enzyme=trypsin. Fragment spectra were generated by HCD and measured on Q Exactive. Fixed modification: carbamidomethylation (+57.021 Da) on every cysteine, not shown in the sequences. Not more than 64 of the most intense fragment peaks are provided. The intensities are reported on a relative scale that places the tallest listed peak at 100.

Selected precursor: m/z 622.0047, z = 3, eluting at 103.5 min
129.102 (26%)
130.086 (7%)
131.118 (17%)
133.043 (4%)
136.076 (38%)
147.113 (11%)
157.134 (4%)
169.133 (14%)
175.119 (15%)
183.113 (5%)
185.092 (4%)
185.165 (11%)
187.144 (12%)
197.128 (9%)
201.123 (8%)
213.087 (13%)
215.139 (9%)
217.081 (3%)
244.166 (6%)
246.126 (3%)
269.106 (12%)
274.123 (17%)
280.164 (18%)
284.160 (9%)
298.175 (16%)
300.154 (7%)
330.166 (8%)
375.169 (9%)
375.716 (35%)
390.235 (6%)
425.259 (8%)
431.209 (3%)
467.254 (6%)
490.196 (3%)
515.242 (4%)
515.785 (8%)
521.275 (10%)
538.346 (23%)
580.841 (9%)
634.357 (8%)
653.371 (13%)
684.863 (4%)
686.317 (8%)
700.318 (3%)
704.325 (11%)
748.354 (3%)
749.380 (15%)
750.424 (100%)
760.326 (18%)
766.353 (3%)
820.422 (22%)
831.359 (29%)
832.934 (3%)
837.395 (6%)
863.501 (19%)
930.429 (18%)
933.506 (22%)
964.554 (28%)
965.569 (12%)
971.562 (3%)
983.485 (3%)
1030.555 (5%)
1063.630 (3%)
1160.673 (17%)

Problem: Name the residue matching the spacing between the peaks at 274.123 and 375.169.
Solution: Gap 101.046: threonine (T), residue mass 101.048.

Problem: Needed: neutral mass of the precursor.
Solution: 1862.992 Da = 3 × (m/z − 1.00728).

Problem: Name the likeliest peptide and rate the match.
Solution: LCTLDTPVTLPDIIHR (99%)

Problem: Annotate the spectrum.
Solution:
750.42,y6
375.72,y6²⁺
964.55,y8
538.35,y4
863.50,y7
280.16,internal-TPV-H2O
274.12,b2
1160.67,y10
298.18,internal-TPV
175.12,y1
653.37,y5
704.33,b6
375.17,b3
580.84,y10²⁺
425.26,y3
686.32,b6-H2O
330.17,internal-TLD
133.04,imm C(cam)
490.20,internal-CTLD
246.13,a2
983.49,b9-H2O
431.21,internal-TLDT
1063.63,y9

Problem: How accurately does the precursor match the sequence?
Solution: The theoretical m/z is 622.0047, which gives an error of -0.1 ppm.

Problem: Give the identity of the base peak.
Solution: mz=750.424; ion=y6; description=the last 6 residues (PDIIHR), charge 1+

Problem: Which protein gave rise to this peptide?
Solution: NIF3-like protein 1 (NEMVEDRAFT_v1g187611, A7SAJ3), residues 225 to 240.

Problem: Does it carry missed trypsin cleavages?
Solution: Missed sites: 0.